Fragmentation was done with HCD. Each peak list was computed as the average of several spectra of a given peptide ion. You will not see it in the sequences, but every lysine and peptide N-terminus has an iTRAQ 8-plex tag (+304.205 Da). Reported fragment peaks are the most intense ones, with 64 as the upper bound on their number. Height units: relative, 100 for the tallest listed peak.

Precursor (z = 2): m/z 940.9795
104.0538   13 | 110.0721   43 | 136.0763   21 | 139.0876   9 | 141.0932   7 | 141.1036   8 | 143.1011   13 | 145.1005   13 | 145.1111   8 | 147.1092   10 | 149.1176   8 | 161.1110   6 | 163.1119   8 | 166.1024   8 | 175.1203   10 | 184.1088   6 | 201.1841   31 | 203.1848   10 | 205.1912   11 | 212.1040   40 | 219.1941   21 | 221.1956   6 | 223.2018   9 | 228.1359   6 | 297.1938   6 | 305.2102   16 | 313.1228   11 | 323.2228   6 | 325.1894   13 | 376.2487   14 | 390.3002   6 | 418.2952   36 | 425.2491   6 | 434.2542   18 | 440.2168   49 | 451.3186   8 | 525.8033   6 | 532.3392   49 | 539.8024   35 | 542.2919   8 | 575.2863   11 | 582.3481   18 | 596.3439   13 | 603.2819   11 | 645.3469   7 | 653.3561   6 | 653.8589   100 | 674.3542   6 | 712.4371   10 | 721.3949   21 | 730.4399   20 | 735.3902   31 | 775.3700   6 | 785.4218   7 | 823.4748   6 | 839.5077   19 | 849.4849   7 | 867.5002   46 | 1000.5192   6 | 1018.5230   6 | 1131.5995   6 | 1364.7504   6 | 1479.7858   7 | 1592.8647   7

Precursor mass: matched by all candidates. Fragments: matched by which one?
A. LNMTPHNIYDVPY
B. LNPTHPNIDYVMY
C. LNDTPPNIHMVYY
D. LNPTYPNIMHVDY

B = LNPTHPNIDYVMY.

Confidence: almost certain
Marked peaks: 104.0538: immonium M; 110.0721: immonium H; 136.0763: immonium Y; 184.1088: internal NP-CO; 212.1040: internal NP; 228.1359: internal NI; 305.2102: cleaved tag; 313.1228: y2; 325.1894: internal PNI; 390.3002: a1; 418.2952: b1; 440.2168: internal PNID; 532.3392: b2; 539.8024: b7++; 596.3439: b8++; 603.2819: internal PNIDY; 645.3469: b9-NH3++; 653.8589: b9++; 712.4371: b4-H2O; 730.4399: b4; 735.3902: b10++; 839.5077: a5; 849.4849: b5-H2O; 867.5002: b5